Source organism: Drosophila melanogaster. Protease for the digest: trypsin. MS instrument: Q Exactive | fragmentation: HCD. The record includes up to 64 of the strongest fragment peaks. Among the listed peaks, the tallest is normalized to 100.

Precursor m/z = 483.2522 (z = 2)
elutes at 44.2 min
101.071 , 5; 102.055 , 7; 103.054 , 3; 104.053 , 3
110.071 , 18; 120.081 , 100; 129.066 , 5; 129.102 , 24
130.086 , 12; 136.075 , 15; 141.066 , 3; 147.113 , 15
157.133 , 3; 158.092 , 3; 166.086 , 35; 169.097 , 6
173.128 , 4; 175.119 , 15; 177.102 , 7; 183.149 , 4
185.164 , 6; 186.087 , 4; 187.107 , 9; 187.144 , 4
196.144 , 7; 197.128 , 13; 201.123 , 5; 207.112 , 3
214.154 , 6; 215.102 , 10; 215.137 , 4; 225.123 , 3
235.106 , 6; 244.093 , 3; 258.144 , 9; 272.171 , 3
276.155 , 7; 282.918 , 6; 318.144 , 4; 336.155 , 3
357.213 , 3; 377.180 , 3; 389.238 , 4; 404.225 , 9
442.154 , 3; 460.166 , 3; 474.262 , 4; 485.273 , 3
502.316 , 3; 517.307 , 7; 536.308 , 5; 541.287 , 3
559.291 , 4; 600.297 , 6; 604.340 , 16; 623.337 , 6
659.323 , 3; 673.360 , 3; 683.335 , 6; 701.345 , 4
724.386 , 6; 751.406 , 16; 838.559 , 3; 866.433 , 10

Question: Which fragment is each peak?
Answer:
101.071 Imm-Q
120.081 Imm-F
158.092 y1-NH3
175.119 y1
187.107 a2
215.102 b2
404.225 y3
517.307 y4
604.340 y5
751.406 y6
866.433 y7

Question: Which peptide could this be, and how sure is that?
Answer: VDFSITQR [90%]